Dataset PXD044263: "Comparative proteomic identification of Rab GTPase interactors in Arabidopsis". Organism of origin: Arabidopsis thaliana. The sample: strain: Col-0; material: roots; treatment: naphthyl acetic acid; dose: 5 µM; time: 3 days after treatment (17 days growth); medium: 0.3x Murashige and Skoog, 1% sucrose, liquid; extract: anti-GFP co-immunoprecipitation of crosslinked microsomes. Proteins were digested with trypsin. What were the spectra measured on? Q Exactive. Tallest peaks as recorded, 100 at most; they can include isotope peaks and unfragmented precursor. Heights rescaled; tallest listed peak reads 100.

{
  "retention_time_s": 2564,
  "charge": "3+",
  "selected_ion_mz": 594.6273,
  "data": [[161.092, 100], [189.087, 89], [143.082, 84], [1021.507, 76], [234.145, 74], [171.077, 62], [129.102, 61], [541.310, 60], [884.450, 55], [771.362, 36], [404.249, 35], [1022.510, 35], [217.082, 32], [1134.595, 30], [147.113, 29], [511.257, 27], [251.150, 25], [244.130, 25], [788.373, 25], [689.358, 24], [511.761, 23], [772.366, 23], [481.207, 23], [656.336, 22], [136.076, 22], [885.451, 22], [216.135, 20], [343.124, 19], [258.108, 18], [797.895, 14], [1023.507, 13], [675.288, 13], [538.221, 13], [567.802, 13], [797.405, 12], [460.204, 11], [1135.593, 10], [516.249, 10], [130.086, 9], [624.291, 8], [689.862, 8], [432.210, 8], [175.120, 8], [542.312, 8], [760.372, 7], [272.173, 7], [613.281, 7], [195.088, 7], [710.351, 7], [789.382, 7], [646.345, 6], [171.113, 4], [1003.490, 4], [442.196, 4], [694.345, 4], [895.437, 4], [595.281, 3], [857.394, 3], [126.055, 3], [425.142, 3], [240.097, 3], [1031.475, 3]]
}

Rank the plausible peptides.
STSESGVIHLDDHGISK
Reliability: 99%

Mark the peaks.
[(129.102, "y1-18"), (130.086, "y1-17"), (147.113, "y1"), (161.092, "a2"), (171.077, "b2-18"), (171.113, "internal-GI"), (189.087, "b2"), (195.088, "internal-HG"), (216.135, "y2-18"), (217.082, "internal-SE"), (234.145, "y2"), (244.130, "internal-SGV"), (251.150, "internal-IH"), (258.108, "b3-18"), (404.249, "y4"), (425.142, "internal-DDHG"), (481.207, "internal-HLDD"), (511.257, "y9^2"), (511.761, "y9^2 13C"), (541.310, "y5"), (542.312, "y5 13C"), (567.802, "y10^2"), (656.336, "y6"), (689.358, "y13^2"), (689.862, "y13^2 13C"), (771.362, "y7"), (772.366, "y7 13C"), (797.405, "y15^2"), (884.450, "y8"), (885.451, "y8 13C"), (1003.490, "y9-18"), (1021.507, "y9"), (1022.510, "y9 13C"), (1023.507, "y9 13C2"), (1134.595, "y10"), (1135.593, "y10 13C")]